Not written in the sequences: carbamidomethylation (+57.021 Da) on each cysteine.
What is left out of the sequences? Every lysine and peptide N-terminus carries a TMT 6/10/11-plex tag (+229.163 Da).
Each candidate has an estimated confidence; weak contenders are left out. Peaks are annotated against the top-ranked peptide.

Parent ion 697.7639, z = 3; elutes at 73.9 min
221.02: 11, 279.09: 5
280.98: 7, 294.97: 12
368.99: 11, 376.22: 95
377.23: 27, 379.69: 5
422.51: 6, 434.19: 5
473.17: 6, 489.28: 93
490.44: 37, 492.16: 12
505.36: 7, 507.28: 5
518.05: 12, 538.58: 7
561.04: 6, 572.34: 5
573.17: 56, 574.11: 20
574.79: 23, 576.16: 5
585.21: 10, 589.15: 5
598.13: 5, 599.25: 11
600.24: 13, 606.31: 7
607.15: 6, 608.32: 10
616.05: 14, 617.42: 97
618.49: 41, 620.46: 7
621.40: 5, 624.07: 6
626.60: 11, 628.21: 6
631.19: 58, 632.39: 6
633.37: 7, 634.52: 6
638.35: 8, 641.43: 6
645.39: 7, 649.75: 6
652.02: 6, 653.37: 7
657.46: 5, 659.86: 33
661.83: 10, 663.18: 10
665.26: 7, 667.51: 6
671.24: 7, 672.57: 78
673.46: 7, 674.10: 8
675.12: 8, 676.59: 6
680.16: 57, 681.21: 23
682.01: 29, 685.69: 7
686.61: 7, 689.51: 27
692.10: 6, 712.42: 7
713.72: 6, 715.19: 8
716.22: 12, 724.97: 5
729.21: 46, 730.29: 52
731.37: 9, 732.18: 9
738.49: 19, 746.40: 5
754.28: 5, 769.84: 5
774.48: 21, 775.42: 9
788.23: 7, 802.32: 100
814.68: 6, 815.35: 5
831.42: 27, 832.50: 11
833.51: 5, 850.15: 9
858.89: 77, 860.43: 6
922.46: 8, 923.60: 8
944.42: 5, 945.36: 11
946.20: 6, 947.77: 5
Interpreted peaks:
* 376.22 = y1+
* 489.28 = y2+
* 490.44 = y2+ isotope
* 518.05 = b6++
* 574.79 = b7++
* 599.25 = a3+ or y3-H2O+
* 617.42 = y3+
* 618.49 = y3+ isotope
* 631.19 = b8++
* 659.86 = y9++
* 672.57 = b9-H2O++
* 730.29 = y4+
* 731.37 = y4+ isotope
* 774.48 = b4+
* 775.42 = b4+ isotope
* 802.32 = b11++
* 831.42 = y5+
* 832.50 = y5+ isotope
* 858.89 = b12++
Best hit: FLHFPYLLTLQLK
Chance of being right: 99%
Other possibilities: n/a
Modified residues: only the fixed ones
Bond coverage: 8 of 12
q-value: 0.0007
Organism: Homo sapiens
Order taken from the database: F1-F4, P5-Y6

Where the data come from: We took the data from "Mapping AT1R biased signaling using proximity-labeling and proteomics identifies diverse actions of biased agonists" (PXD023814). Material from Homo sapiens was analysed. Conditions of this sample: material: cells (streptavidin-enriched proximity-labeled proteins); genotype: doxycycline-inducible AT1R-APEX overexpression; extract: biotin-streptavidin enrichment; method: TMT multiplexed labeling, Orbitrap. Enzyme: trypsin. Tandem mass spectra were obtained by CID. Fragment masses are of low resolution, good to about 0.5 m/z.